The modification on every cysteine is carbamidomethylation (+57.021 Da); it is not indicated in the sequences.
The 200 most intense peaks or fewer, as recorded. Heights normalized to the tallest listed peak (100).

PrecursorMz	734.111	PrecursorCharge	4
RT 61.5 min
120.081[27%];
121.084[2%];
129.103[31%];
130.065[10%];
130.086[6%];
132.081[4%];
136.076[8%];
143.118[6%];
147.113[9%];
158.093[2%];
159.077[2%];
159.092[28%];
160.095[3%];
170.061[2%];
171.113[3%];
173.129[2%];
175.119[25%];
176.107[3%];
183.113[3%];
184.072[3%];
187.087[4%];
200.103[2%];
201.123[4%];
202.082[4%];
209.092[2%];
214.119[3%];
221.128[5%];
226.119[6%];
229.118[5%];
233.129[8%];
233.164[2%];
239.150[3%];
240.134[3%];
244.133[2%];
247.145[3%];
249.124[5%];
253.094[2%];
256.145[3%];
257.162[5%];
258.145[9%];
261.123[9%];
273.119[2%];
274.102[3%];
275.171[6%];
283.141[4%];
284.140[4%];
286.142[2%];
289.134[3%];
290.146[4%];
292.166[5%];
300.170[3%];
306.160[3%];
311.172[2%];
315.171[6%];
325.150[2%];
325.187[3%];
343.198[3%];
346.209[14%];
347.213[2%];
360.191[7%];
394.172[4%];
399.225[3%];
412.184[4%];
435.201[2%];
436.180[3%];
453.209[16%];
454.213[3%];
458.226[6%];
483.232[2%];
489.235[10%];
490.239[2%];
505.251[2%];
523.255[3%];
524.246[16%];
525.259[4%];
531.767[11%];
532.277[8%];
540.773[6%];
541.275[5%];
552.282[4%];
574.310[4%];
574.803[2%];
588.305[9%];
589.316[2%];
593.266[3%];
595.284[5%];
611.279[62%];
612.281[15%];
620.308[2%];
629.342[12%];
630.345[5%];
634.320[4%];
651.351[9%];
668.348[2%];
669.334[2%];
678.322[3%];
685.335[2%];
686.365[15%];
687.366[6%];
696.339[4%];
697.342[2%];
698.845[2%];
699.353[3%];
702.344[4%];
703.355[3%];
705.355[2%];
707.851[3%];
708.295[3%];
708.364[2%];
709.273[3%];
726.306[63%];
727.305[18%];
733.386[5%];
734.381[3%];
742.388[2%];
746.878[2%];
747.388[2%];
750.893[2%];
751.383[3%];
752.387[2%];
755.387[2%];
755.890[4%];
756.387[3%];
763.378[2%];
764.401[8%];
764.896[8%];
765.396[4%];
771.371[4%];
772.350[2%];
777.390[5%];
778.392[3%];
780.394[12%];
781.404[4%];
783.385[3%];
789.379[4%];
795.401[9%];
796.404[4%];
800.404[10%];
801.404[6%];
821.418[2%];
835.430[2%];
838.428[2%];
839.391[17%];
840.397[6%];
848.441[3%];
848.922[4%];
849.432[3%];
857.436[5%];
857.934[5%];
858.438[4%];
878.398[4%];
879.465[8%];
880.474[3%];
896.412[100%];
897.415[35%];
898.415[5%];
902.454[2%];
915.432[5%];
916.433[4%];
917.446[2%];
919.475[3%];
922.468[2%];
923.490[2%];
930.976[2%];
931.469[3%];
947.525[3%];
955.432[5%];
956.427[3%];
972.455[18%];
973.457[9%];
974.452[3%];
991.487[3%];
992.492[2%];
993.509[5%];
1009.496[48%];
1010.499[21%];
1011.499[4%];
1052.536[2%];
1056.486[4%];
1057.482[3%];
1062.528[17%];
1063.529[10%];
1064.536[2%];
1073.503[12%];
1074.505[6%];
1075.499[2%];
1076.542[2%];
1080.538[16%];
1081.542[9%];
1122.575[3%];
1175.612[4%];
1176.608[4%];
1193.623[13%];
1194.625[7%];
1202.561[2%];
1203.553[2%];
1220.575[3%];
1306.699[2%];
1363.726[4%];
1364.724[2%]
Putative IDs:
1. DKVDHTVKENTFLWFTGDNGPWAQK	99%
Mods: none
Chemical formula: C134H193N35O40
Calculated monoisotopic mass: 2932.4144 Da
Matched intensity: 33%
Protein's organism: Homo sapiens
Observed mass: 2932.415 Da
Order taken from the database: N10-T11, P21-W22
Assigned peaks: 147.113 y1; 275.171 y2; 346.209 y3; 629.342 y5; 315.171 y5^2; 686.365 y6; 800.404 y7; 915.432 y8; 972.455 y9; 1073.503 y10; 1220.575 y11; 780.394 y20^3; 705.355 y24^4; 244.133 b2; 343.198 b3; 458.226 b4; 595.284 b5; 696.339 b6; 795.401 b7; 923.490 b8; 1052.536 b9; 634.320 b11^2; 707.851 b12^2; 764.401 b13^2; 857.436 b14^2; 930.976 b15^2; 129.103 y1-H2O; 130.086 y1-NH3; 257.162 y2-H2O; 258.145 y2-NH3; 669.334 y6-NH3; 783.385 y7-NH3; 955.432 y9-NH3; 1056.486 y10-NH3; 1202.561 y11-H2O; 1203.553 y11-NH3; 226.119 b2-H2O; 325.187 b3-H2O; 678.322 b6-H2O; 777.390 b7-H2O; 698.845 b12-H2O^2; 755.387 b13-H2O^2; 755.890 b13-NH3^2; 848.922 b14-NH3^2; 274.102 internal-TGD; 435.201 internal-WFT; 453.209 internal-VDHT; 483.232 internal-PWAQ; 120.081 immonium F; 159.092 immonium W; 121.084 immonium F isotope; 160.095 immonium W isotope; 347.213 y3 isotope; 454.213 internal-VDHT isotope; 630.345 y5 isotope; 687.366 y6 isotope; 697.342 b6 isotope; 699.353 b12-H2O^2 isotope; 756.387 b13-NH3^2 isotope; 764.896 b13^2 isotope; 765.396 b13^2 2nd isotope; 778.392 b7-H2O isotope; 796.404 b7 isotope; 801.404 y7 isotope; 849.432 b14-NH3^2 isotope; 857.934 b14^2 isotope; 858.438 b14^2 2nd isotope; 916.433 y8 isotope; 956.427 y9-NH3 isotope; 973.457 y9 isotope; 1057.482 y10-NH3 isotope; 1074.505 y10 isotope

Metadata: The sample was sourced from Homo sapiens. The sample was digested using trypsin. Fragmentation was done with HCD.